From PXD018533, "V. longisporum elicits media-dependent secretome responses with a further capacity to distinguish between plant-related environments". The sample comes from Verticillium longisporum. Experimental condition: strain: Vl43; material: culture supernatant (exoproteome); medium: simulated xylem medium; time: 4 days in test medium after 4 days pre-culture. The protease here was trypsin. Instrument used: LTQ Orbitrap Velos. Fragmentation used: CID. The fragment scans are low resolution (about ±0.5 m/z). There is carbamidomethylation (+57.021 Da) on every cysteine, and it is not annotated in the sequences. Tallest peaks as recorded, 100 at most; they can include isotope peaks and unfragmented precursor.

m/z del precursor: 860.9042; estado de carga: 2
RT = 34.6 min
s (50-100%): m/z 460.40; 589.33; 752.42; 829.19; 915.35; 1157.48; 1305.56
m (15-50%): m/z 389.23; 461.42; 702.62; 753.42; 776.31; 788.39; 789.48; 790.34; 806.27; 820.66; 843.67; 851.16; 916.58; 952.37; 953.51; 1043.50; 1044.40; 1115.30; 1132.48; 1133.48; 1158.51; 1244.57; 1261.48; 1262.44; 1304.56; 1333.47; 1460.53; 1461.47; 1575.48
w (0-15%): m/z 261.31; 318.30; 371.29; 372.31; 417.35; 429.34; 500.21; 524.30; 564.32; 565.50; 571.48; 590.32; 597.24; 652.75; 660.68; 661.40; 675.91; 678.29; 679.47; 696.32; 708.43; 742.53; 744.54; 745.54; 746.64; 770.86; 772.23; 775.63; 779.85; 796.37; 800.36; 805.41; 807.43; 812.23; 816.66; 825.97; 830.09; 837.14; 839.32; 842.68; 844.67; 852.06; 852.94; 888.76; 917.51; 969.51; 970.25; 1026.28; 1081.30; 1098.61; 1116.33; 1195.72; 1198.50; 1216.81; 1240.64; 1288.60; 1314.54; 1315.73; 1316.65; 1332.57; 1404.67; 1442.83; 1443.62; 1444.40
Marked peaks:
  261.31 y2 +NK
  389.23 y3 +Q
  460.40 y4 +A
  589.33 y5 +E
  752.42 y6 +Y
  915.35 y7 +Y
  1043.50 y8 +Q
  1157.48 y9 +N
  1304.56 y10 +M[Oxidation]
  652.75 y10++
  702.62 y11++ +V
  318.30 b3 +LGF
  417.35 b4 +V
  564.32 b5 +M[Oxidation]
  678.29 b6 +N
  806.27 b7 +Q
  969.51 b8 +Y
  1132.48 b9 +Y
  1261.48 b10 +E
  1332.57 b11 +A
  1460.53 b12 +Q
  371.29 y3-H2O
  661.40 b6-NH3
  788.39 b7-H2O
  1244.57 b10-NH3
  1314.54 b11-H2O
  461.42 y4 isotope
  590.32 y5 isotope
  753.42 y6 isotope
  807.43 b7 isotope
  1044.40 y8 isotope
  1133.48 b9 isotope
  1158.51 y9 isotope
First choice: LGFVM[Oxidation]NQYYEAQNK
Assignment confidence: secure
PTMs: oxidation on M5
Molecular formula: C77H113N19O24S
Precursor error: +0.7 ppm
Matched intensity: 47%
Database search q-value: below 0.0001
Neutral mass: 1719.794 Da
Order not shown by the fragments: L1-F3, N13-K14